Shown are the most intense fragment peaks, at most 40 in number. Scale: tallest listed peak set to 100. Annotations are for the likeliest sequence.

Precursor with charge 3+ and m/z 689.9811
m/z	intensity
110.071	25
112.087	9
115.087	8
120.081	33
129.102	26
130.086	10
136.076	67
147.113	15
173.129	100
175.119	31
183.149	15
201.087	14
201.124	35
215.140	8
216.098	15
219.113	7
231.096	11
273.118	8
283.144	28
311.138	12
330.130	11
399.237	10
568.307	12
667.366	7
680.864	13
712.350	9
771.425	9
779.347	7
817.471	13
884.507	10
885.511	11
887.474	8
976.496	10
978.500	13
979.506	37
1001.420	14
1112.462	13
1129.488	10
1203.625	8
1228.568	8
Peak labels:
Imm-H: 110.071
Imm-F: 120.081
y1-H2O: 129.102
y1-NH3: 130.086
Imm-Y: 136.076
y1: 147.113
a2: 173.129
internal AE: 201.087
b2: 201.124
internal FA: 219.113
internal YF-CO: 283.144
internal YF: 311.138
internal AEE: 330.130
y6: 712.350
y13^2: 779.347
y8: 1001.420
y9-NH3: 1112.462
y9: 1129.488
y10: 1228.568
Candidates: {"TVYFAEEVQC[+57.0215]EGHSFHK": "highly likely, 90%"}
Mods: carbamidomethylation on C10
Calculated mass: 2066.9156 Da
Explained intensity: 62%
From protein: Cysteine and glycine-rich protein 1 (CSRP1, G1SZ00)
Taxon: Oryctolagus cuniculus
Order taken from the database: T1-V2, Y3-F4, A5-E7, C10-E11, G12-H16

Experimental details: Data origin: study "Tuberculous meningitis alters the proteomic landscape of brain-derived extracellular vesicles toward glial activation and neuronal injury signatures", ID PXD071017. The sample was prepared from Oryctolagus cuniculus. The sample: material: brain-derived extracellular vesicles. Enzyme: trypsin. Instrument used: Orbitrap Exploris 240.